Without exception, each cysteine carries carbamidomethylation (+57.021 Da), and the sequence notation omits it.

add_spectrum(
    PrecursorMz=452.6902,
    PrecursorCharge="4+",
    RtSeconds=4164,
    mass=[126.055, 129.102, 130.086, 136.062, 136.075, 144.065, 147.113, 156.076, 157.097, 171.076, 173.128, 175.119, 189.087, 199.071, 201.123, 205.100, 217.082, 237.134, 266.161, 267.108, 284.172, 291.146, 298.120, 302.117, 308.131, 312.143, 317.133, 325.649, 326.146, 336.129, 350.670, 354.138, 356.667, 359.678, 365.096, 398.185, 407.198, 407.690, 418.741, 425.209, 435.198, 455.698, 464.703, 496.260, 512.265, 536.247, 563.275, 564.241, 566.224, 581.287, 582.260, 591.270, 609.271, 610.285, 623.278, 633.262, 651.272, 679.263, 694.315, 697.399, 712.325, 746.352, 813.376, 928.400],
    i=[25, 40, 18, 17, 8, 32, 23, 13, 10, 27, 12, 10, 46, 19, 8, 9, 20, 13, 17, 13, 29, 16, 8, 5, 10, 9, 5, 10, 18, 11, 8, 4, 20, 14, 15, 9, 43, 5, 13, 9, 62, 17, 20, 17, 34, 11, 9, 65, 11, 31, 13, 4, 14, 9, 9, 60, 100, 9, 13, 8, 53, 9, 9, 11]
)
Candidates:
#1 ESVHESIDTMS[Phospho]PMHK (high, 99%)
PTMs: phosphorylation on S11
Elemental formula: C71H115N20O29PS2
Calculated mass: 1806.7318 Da
Mass error: -0.1 ppm
Order not fixed by the main ion series: E1-S2, V3-M10, P12-M13
Fragment matches:
m/z 129.102: y1-H2O
m/z 130.086: y1-NH3
m/z 147.113: y1
m/z 173.128: SI-CO internal
m/z 189.087: a2
m/z 199.071: b2-H2O
m/z 201.123: SI internal
m/z 217.082: b2
m/z 237.134: VH internal
m/z 266.161: y2-H2O
m/z 267.108: HE internal
m/z 284.172: y2
m/z 291.146: y5-H3PO4^2
m/z 336.129: HES-H2O internal
m/z 354.138: HES internal
m/z 356.667: y6-H3PO4^2
m/z 398.185: y3-NH3
m/z 435.198: b4-H2O
m/z 464.703: y8-H3PO4^2
m/z 512.265: y4
m/z 564.241: b5-H2O
m/z 581.287: y5-H3PO4
m/z 651.272: b6-H2O
m/z 679.263: y5
m/z 712.325: y6-H3PO4
m/z 813.376: y7-H3PO4
m/z 928.400: y8-H3PO4

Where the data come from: Species in the dataset: Macaca mulatta and Rattus norvegicus. The sample: material: dorsolateral prefrontal cortex; time: 28.6 years of age; age group: aged; extract: heat-stable fraction, TiO2 phosphopeptide enrichment. The peptides result from digestion with trypsin. The data come from Q Exactive.